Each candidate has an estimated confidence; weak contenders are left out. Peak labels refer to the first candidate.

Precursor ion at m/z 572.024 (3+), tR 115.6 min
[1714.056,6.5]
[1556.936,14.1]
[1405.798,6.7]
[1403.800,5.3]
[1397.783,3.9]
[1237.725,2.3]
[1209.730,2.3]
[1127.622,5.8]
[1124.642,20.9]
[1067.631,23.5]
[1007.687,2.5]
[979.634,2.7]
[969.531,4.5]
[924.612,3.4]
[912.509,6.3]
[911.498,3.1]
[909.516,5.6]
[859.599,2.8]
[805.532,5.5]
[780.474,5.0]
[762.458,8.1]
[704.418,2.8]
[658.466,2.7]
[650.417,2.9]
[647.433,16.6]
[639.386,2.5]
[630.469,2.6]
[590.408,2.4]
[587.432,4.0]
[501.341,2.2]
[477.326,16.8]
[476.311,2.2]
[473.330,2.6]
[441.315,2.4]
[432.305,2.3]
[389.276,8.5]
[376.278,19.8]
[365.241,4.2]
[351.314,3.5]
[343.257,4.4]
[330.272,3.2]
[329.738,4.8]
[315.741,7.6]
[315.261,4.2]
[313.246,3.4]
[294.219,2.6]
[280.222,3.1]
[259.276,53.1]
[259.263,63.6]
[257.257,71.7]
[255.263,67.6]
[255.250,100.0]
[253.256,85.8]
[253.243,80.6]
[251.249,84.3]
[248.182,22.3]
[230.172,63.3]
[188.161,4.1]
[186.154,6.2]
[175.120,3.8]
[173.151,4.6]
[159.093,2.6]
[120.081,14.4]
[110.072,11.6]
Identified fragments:
* 376.278 = y1
* 477.326 = y2
* 590.408 = y3
* 647.433 = y4
* 762.458 = y5
* 909.516 = y6
* 1127.622 = y8
* 587.432 = b1
* 294.219 = b1^2
* 658.466 = b2
* 329.738 = b2^2
* 805.532 = b3
* 1067.631 = b5
* 1124.642 = b6
* 1237.725 = b7
* 630.469 = a2
* 1714.056 = parent
* 120.081 = F immonium
* 230.172 = tag ion
Proposed peptides:
- (+229.16)-K(+229.16)AFFDGITK(+229.16) (almost certain, 99%)
Modified residues: a TMT 6/10/11-plex tag on the N-terminus, a TMT 6/10/11-plex tag on K1 and a TMT 6/10/11-plex tag on K9 | Explained intensity: 22% | Backbone bonds with an ion: 8 of 8 | From protein: Furin (MGAL_10B090689, A0A8B6C6R3) | Observed mass: 1713.050 Da

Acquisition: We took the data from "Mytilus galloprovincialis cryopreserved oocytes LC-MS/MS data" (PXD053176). In terms of species, the sample is from Mytilus galloprovincialis. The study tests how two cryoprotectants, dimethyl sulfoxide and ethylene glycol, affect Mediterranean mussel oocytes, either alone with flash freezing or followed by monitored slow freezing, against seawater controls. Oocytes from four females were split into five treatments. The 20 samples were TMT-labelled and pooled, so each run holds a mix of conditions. Experimental condition: material: oocytes; multiplexed conditions: seawater control, DMSO 1.5 M, ethylene glycol 1.5 M, each cryoprotectant with flash freezing or monitored slow freezing; fraction: 8. Digestion was done with trypsin. Spectrometer: LTQ Orbitrap Elite.